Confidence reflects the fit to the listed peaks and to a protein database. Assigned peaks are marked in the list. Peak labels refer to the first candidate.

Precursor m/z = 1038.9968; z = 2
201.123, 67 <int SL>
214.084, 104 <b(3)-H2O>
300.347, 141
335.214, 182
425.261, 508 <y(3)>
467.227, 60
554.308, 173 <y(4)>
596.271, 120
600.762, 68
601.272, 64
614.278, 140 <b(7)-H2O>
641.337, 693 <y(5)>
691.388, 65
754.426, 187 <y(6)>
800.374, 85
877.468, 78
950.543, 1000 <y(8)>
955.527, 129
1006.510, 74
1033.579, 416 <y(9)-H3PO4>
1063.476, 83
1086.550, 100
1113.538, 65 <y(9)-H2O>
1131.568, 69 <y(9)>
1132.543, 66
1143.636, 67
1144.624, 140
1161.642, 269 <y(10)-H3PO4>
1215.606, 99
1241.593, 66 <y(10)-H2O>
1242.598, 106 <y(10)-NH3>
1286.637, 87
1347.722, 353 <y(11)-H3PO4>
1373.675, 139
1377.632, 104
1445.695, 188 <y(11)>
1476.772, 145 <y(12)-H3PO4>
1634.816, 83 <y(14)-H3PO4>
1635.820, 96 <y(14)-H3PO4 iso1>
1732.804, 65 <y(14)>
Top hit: GSSLGTEWQT[Phospho]PVISEPFR[Label:13C(6)]
Probability correct: 99%
Mods: phosphorylation on T10 and a heavy SILAC label on R18
Elemental formula: C83[13C]6H136N23O32P
Error: +6.2 ppm
Matched intensity: 71%
Protein match: Centrosomal protein of 85 kDa (CEP85, Q6P2H3)
Measured neutral mass: 2075.979 Da
Order not fixed by the main ion series: G1-L4, G5-E7, W8-Q9, P11-V12, P16-R18

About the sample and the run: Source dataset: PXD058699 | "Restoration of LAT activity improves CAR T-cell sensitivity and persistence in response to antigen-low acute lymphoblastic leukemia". Biological source: Homo sapiens. Sample conditions: strain: Jurkat (CD22BBz CAR clone) co-incubated with NALM6; material: cells; time: 15 min co-incubation; extract: phosphopeptides (TiO2 and Fe-NTA enrichment); fraction: high pH fraction 6. The proteins underwent trypsin digestion. Instrument: Q Exactive HF-X; fragmentation: HCD.